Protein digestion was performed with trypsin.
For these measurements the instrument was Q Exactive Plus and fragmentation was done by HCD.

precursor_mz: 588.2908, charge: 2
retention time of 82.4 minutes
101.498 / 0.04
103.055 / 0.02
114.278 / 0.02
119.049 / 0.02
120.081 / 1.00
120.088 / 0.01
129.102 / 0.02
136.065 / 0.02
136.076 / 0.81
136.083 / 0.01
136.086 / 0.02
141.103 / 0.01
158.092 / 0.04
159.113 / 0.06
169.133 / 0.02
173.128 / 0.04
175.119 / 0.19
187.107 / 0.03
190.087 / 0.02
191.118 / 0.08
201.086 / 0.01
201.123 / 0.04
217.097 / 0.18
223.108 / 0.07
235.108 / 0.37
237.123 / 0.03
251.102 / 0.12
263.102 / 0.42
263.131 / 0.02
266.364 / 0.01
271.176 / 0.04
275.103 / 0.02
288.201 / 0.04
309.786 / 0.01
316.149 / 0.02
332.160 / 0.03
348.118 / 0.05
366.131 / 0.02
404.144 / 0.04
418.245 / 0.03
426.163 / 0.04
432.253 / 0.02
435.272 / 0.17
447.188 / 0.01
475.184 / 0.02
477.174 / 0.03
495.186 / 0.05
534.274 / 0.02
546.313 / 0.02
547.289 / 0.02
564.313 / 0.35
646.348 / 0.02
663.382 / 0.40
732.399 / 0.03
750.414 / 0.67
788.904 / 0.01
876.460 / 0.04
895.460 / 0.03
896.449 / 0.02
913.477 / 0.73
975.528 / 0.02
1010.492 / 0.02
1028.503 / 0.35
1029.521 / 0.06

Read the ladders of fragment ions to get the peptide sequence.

The precursor appears at m/z 588.2908 with charge 2+; its neutral mass is 1174.567 Da.

From the C-terminus, the y series, with water plus one proton (19.018) as its origin:
y1 175.119: +156.101 = R
y2 288.201: +113.082 = L/I
y3 435.272: +147.071 = F
y4 564.313: +129.041 = E
y5 663.382: +99.069 = V
y6 750.414: +87.032 = S
y7 913.477: +163.063 = Y
y8 1028.503: +115.026 = D
From the last y ion to the intact peptide (MH+): 147.07 = F

b series (read from the N-terminus; start 1.007, a proton):
b2 263.102: +262.095 = a gap, perhaps D + F, or M + M
b3 426.163: +163.061 = Y

Match = FDYSVEFLR, mass (calc.) = 1174.566 Da. The mass differences alone cannot distinguish L from I.

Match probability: 99%
Fragment annotation:
175.119,y(1)
288.201,y(2)
435.272,y(3)
564.313,y(4)
663.382,y(5)
750.414,y(6)
913.477,y(7)
1028.503,y(8)
263.102,b(2)
426.163,b(3)
158.092,y(1)-17
271.176,y(2)-17
418.245,y(3)-17
547.289,y(4)-17
732.399,y(6)-18
895.460,y(7)-18
896.449,y(7)-17
1010.492,y(8)-18
495.186,b(4)-18
235.108,a(2)
159.113,SV-28 internal
187.107,SV internal
223.108,YS-28 internal
251.102,YS internal
316.149,SVE internal
348.118,DYS-18 internal
366.131,DYS internal
120.081,imm F
136.076,imm Y